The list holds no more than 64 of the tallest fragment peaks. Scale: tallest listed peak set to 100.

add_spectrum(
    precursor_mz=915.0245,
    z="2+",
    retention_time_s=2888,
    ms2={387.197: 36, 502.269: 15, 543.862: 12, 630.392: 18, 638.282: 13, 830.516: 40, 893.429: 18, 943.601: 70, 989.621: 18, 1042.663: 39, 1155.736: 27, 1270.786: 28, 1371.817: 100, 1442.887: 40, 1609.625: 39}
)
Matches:
  EGVTATDLVLTVTQILR 0.90
Elemental formula: C80H141N21O27 | Calculated mass: 1828.0306 Da | Mass error: +2.1 ppm | Intensity explained: 63% | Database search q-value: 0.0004 | Neutral mass: 1828.034 Da | Stretches of unproven order: E1-A5, T11-V12, T13-R17
Annotated peaks: 630.392 [y5], 830.516 [y7], 943.601 [y8], 1042.663 [y9], 1155.736 [y10], 1270.786 [y11], 1371.817 [y12]

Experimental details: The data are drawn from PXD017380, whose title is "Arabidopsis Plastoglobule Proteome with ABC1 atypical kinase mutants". Taxon: Arabidopsis thaliana. The proteins were cleaved with trypsin. The instrument used was Q Exactive.